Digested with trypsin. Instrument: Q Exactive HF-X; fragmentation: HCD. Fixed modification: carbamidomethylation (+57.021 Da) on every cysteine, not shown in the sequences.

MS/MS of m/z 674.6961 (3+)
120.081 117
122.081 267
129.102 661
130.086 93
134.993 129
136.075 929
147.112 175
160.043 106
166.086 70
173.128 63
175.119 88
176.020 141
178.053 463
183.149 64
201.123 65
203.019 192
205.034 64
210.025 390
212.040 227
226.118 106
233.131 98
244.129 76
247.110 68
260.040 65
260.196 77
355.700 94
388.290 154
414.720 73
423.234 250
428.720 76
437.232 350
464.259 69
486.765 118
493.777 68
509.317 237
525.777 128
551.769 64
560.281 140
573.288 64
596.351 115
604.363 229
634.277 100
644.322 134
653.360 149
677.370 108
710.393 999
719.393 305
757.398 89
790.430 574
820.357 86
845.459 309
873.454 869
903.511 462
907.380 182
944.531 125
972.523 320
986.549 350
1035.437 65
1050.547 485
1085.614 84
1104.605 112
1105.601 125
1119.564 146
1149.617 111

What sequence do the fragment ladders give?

With m/z 674.6961 and charge 3+, the precursor has a neutral mass of 2021.066 Da.

y ions: C-terminus first, starting mass water plus a proton (19.018):
y1 147.112: +128.094 = K
y2 260.196: +113.084 = L/I
y3 388.290: +128.094 = K
y5 604.363: +216.073 = a gap that could be D + T, or E + S
y6 719.393: +115.030 = D
y7 790.430: +71.037 = A
y8 903.511: +113.081 = L/I
y9 1050.547: +147.036 = M(+15.99)
y10 1149.617: +99.070 = V
Taking the last y ion from MH+ leaves 872.46 = an unassigned stretch

With a proton (1.007) as the starting point, the b ladder from the N-terminus reads:
b(n) 509.317: +508.310 = an unassigned stretch
b(n) 596.351: +87.034 = S
b(n) 710.393: +114.042 = N
b(n) 873.454: +163.061 = Y
b(n) 972.523: +99.069 = V
b(n) 1119.564: +147.041 = M(+15.99)

What the steps support is [gap 508.310]SNYVM(ox)LAD[gap 216.073]KLK; they leave the rest open. I and L are not distinguished.

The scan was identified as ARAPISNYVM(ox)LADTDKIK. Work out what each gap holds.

ARAPI weighs 508.312, for the gap of 508.310.
TD weighs 216.075, for the gap of 216.073.
Whole peptide: calculated 2021.062 Da, measured 2021.066.

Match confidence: confident
Ions assigned: 147.112 (y1), 260.196 (y2), 388.290 (y3), 604.363 (y5), 719.393 (y6), 790.430 (y7), 903.511 (y8), 1050.547 (y9), 525.777 (y9²⁺), 1149.617 (y10), 509.317 (b5), 596.351 (b6), 710.393 (b7), 355.700 (b7²⁺), 873.454 (b8), 437.232 (b8²⁺), 972.523 (b9), 486.765 (b9²⁺), 1119.564 (b10), 560.281 (b10²⁺), 129.102 (y1-H2O), 130.086 (y1-NH3), 986.549 (y9-CH4SO), 493.777 (y9-CH4SO²⁺), 1085.614 (y10-CH4SO), 428.720 (b8-NH3²⁺), 551.769 (b10-NH3²⁺), 845.459 (a8), 944.531 (a9), 653.360 (prec-CH4SO³⁺), 173.128 (internal-IS-CO), 201.123 (internal-IS), 244.129 (internal-DK), 247.110 (internal-VM(ox)), 136.075 (Y immonium)